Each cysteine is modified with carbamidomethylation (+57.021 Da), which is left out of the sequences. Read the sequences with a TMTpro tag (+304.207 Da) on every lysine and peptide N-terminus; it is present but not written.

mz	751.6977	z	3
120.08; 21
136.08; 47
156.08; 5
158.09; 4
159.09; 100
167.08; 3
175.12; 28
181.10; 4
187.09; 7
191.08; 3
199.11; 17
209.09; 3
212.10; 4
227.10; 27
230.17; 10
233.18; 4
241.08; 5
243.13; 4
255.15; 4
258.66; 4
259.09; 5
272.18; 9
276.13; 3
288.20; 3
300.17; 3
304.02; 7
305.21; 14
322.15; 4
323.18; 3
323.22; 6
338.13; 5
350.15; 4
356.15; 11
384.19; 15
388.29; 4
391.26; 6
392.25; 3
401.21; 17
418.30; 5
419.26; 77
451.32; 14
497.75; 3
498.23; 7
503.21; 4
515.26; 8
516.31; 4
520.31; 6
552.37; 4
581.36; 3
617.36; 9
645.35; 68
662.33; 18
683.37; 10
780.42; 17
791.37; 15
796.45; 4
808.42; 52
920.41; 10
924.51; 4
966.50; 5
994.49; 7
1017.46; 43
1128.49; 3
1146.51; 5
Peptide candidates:
  NPEYWLEPEEFNPER: 99%
Monoisotopic mass: 2252.0711 Da; Explained intensity: 85%; Bond coverage: 13 of 14; Protein's organism: Rattus norvegicus; Neutral mass: 2252.071 Da
Fragment ions:
y1 175.12
y3 401.21
y4 515.26
y5 662.33
y6 791.37
y7 920.41
y8 1017.46
y9 1146.51
b1 419.26
b2 516.31
b3 645.35
b4 808.42
b5 994.49
y1-17 158.09
y3-17 384.19
y4-17 498.23
y9-18 1128.49
a1 391.26
a3 617.36
a4 780.42
a5 966.50
internal PE-28 199.11
internal PE-18 209.09
internal NP 212.10
internal PE 227.10
internal EE-18 241.08
internal LE 243.13
internal EE 259.09
internal WL-28 272.18
internal WL 300.17
internal YW-28 322.15
internal EPE-18 338.13
internal YW 350.15
internal EPE 356.15
internal PEEF 503.21
F immonium 120.08
Y immonium 136.08
W immonium 159.09
tag ion 305.21

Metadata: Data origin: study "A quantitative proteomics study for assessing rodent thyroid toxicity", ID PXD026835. The sample was obtained from Rattus norvegicus. Conditions of this sample: strain: Wistar (RjHan:WI), male; material: liver; fraction: 2. Protein digestion was performed with trypsin. Recorded with HCD fragmentation (instrument: Q Exactive HF).